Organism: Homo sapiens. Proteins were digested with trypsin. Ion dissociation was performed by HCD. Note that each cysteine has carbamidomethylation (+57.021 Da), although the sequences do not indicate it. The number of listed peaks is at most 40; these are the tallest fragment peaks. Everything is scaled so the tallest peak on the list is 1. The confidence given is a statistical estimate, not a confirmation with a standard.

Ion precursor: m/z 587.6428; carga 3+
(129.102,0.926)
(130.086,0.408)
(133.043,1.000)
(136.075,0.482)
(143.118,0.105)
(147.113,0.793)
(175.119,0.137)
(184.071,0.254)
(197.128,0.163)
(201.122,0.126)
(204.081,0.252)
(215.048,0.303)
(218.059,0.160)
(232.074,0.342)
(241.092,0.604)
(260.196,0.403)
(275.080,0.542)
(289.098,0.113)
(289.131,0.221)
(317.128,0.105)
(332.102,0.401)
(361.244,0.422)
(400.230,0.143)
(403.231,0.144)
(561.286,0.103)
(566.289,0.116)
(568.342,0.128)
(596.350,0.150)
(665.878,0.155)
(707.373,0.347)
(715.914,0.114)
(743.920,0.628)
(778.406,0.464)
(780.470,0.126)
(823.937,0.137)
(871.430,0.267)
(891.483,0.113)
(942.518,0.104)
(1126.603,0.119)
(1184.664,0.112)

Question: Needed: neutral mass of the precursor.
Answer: Taking the proton mass 1.00728 off the m/z and then multiplying by 3 gives 1759.907 Da.

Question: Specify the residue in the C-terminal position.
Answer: Lysine, i.e. K.

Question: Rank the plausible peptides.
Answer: [+43.0058]-ACGVSRPVIACSVTIK
Probability: 99%

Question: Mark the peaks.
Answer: 129.102 [y(1)-H2O] | 130.086 [y(1)-NH3] | 133.043 [imm(C(cam))] | 147.113 [y(1)] | 197.128 [int. PV] | 201.122 [int. VT] | 204.081 [int. AC-CO] | 218.059 [int. CG] | 232.074 [int. AC] | 260.196 [y(2)] | 275.080 [b(2)] | 317.128 [int. CGV] | 332.102 [b(3)] | 361.244 [y(3)] | 400.230 [int. GVSR] | 665.878 [y(12)++] | 707.373 [y(6)] | 743.920 [y(14)++] | 778.406 [y(7)] | 823.937 [y(15)++]

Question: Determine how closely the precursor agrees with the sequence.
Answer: With a calculated m/z of 587.6430, the error comes to -0.4 ppm.

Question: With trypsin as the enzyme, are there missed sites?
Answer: There are none.

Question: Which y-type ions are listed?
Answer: y1, y2, y3, y6, y7, y12, y14 and y15.